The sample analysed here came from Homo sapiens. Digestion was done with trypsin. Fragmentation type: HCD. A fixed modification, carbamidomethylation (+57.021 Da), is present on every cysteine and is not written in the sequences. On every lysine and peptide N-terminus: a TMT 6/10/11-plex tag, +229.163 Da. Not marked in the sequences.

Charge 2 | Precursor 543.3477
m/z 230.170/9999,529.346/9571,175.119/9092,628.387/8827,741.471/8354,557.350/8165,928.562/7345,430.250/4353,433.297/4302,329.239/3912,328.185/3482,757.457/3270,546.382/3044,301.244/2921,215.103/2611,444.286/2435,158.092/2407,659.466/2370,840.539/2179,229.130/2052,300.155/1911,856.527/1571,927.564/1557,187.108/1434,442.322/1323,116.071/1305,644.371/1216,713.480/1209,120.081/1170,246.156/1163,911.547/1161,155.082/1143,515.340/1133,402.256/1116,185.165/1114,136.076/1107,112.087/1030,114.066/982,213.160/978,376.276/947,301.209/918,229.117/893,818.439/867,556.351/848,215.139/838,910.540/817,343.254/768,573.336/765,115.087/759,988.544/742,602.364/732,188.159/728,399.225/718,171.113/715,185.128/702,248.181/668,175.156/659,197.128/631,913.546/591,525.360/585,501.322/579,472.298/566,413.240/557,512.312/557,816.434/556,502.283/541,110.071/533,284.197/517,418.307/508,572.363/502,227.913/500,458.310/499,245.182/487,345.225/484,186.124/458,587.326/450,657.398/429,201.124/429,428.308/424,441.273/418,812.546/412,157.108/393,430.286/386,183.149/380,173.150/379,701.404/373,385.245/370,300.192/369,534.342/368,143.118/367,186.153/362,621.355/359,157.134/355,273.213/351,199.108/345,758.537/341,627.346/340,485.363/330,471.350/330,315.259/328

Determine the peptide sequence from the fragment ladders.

The 2+ precursor at m/z 543.3477 corresponds to a neutral mass of 1084.681 Da.

Take water plus a proton (19.018) as the start and read the y series from the C-terminus:
y1 175.119: +156.101 = R
y2 246.156: +71.037 = A
y3 345.225: +99.069 = V
y4 458.310: +113.085 = L/I
y5 529.346: +71.036 = A
y6 644.371: +115.025 = D
y7 757.457: +113.086 = L/I
Gap between the last y ion and the whole peptide (MH+): 328.23 = V with the terminal +229.16

Reading the b ions from the N-terminus, with a proton (1.007) as the start:
b1 329.239: +328.232 = V with the terminal +229.16
b2 442.322: +113.083 = L/I
b3 557.350: +115.028 = D
b4 628.387: +71.037 = A
b5 741.471: +113.084 = L/I
b6 840.539: +99.068 = V
Subtracting water and the last b ion from MH+: 227.14 = a gap consistent with A + R, or L/I + N, or Q + V

The sequence assigned to this spectrum is VLDALVAR, and its computed mass is 1084.681 Da. The masses do not tell L from I, so that choice is not read from the ladders.

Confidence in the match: 0.99
Fragment matches: 112.087 -> imm(R-NH3), 143.118 -> VA-CO internal, 157.108 -> y1-H2O+, 157.134 -> AL-CO internal, 158.092 -> y1-NH3+, 171.113 -> VA internal, 175.119 -> y1+, 185.128 -> AL internal, 185.165 -> LV-CO internal, 201.124 -> LD-CO internal, 213.160 -> LV internal, 229.117 -> LD internal, 229.130 -> y2-NH3+, 230.170 -> tag ion, 246.156 -> y2+, 284.197 -> ALV internal, 300.155 -> LDA internal, 301.244 -> a1+, 329.239 -> b1+, 345.225 -> y3+, 399.225 -> DALV internal, 413.240 -> LDAL internal, 442.322 -> b2+, 458.310 -> y4+, 529.346 -> y5+, 534.342 -> precursor-H2O++, 557.350 -> b3+, 627.346 -> y6-NH3+, 628.387 -> b4+, 644.371 -> y6+, 713.480 -> a5+, 741.471 -> b5+, 757.457 -> y7+, 812.546 -> a6+, 840.539 -> b6+